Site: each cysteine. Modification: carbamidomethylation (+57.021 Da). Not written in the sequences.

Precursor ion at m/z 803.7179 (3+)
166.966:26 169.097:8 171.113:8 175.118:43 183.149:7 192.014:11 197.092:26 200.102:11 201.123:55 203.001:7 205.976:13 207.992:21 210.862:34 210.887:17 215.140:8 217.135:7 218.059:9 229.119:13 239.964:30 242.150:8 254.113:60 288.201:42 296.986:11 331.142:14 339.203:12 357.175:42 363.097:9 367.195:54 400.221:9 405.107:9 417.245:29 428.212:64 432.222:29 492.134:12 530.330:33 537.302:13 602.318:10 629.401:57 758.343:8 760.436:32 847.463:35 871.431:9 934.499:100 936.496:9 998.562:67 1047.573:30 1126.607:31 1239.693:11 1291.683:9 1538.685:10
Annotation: 171.113 = internal-GI | 175.118 = y1 | 200.102 = internal-QA | 201.123 = a2 | 218.059 = internal-CG | 229.119 = b2 | 242.150 = internal-LQ | 288.201 = y2 | 331.142 = internal-ICG | 357.175 = b3 | 363.097 = internal-SCD | 400.221 = y3-NH3 | 405.107 = internal-CDE | 417.245 = y3 | 428.212 = b4 | 492.134 = internal-SCDE | 530.330 = y4 | 629.401 = y5 | 758.343 = b7 | 760.436 = y6 | 847.463 = y7 | 871.431 = b8 | 934.499 = y8 | 1047.573 = y9
Likeliest peptide: DLQAICGISCDELSSMVLELR
Probability correct: 0.99
Modifications: only the fixed ones | Molecular formula: C99H169N27O36S3 | Intensity explained: 56% | Backbone bonds with an ion: 14 of 20 | Order not shown by the fragments: D1-L2, I5-G7, S9-E12

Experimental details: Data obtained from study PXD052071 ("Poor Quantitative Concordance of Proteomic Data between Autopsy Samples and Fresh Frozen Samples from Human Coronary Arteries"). The sample comes from Homo sapiens. Sample conditions: material: left anterior descending coronary artery, distal segment. The digestion used trypsin. Instrument = Q Exactive HF; fragmentation = HCD.